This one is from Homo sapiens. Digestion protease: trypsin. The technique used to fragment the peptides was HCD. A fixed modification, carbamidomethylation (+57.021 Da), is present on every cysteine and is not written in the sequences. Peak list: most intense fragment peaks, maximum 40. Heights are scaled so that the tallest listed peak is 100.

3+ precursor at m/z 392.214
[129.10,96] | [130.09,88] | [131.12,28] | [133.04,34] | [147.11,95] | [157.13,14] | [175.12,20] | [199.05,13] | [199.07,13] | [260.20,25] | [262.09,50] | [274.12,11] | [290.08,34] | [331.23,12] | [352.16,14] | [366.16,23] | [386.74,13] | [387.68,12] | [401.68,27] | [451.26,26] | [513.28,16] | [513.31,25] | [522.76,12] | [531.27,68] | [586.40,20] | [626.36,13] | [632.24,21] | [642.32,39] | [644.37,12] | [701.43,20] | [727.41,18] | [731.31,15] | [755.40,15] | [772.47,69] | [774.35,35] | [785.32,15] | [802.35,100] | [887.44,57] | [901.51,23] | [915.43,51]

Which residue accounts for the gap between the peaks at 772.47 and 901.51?
Measured gap 129.04 versus residue mass 129.04: a match to glutamate (E).

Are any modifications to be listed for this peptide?
Modifications to report: none.

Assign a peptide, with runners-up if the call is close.
ICEADRVAIK
Reliability: 99%
Alternatives: none

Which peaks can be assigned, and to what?
147.11: y1; 260.20: y2; 331.23: y3; 586.40: y5; 701.43: y6; 772.47: y7; 386.74: y7++; 901.51: y8; 451.26: y8++; 531.27: y9++; 274.12: b2; 915.43: b8; 129.10: y1-H2O; 130.09: y1-NH3; 522.76: y9-NH3++; 887.44: a8; 262.09: internal CE-CO; 290.08: internal CE; 133.04: Imm-C(cam)

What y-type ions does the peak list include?
y1, y2, y3, y5, y6, y7, y8 and y9.

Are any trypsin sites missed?
1, after R6.

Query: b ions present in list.
b2 and b8.